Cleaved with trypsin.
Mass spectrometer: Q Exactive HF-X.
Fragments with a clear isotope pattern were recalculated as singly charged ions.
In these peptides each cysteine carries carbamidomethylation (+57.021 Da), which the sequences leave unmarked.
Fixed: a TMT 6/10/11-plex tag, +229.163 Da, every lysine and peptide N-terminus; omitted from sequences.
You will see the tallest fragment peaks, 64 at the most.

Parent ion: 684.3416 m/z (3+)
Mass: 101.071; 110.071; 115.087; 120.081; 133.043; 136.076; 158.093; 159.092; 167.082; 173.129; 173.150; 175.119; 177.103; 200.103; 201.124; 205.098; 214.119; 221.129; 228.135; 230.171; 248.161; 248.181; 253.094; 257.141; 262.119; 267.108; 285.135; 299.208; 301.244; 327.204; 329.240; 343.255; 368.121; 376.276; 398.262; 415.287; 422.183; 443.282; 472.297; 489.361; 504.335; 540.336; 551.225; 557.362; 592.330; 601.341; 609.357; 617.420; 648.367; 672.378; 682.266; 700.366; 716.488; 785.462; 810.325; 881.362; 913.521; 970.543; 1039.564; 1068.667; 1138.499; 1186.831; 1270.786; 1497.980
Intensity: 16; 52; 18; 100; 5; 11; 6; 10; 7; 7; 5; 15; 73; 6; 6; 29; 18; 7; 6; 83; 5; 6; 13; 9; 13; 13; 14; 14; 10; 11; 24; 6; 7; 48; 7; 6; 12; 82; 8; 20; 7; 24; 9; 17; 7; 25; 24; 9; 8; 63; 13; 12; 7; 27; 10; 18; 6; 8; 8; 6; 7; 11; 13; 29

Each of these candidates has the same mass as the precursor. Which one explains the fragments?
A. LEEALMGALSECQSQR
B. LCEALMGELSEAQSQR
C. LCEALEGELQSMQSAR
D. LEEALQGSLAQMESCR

D
The matched b and y ions number 6 for A, 2 for B, 2 for C and 14 for D.

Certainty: almost certain, 99%
What each peak is: {"immonium Q": 101.071, "immonium C(cam)": 133.043, "y1-NH3": 158.093, "y1": 175.119, "tag ion": 230.171, "y4-H2O++": 267.108, "b1": 343.255, "y3": 422.183, "b2": 472.297, "y4": 551.225, "b3": 601.341, "b4": 672.378, "y5": 682.266, "b5": 785.462, "y6": 810.325, "y7": 881.362, "b6": 913.521, "b7": 970.543, "b8-H2O": 1039.564, "y10": 1138.499}